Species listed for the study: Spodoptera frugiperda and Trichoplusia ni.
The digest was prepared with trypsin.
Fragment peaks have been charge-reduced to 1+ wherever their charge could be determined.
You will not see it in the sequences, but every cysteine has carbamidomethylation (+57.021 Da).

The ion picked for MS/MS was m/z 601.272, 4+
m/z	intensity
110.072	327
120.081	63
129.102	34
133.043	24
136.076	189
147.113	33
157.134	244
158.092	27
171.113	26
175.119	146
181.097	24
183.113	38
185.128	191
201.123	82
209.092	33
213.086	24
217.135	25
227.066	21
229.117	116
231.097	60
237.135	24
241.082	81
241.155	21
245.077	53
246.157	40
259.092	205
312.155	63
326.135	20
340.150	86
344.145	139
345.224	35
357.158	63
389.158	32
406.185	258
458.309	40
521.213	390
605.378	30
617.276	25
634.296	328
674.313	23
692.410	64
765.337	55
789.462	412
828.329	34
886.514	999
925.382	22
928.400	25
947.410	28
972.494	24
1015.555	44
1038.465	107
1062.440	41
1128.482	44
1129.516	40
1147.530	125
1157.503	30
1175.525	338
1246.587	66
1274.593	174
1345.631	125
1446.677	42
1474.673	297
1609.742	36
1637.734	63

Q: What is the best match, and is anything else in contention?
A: LDNCHSTPLHVAEYMLDCAR [99%]

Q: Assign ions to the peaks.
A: 110.07 immonium H; 133.04 immonium C(cam); 136.08 immonium Y; 158.09 y1-NH3; 171.11 internal VA; 175.12 y1; 201.12 a2; 229.12 b2; 237.14 internal HV; 246.16 y2; 326.14 b3-NH3; 389.16 y3-NH3; 406.19 y3; 521.21 y4; 617.28 y5-NH3; 634.30 y5; 765.34 y6; 828.33 b7; 925.38 b8; 928.40 y7; 1038.47 b9; 1128.48 y9; 1147.53 a10; 1175.53 b10; 1274.59 b11; 1345.63 b12; 1446.68 a13; 1474.67 b13; 1609.74 a14; 1637.73 b14

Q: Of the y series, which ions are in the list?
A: y1, y2, y3, y4, y5, y6, y7 and y9.

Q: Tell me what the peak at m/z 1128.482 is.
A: That's y9 at m/z 1128.482, in other words the last 9 residues (AEYMLDCAR), charge 1+.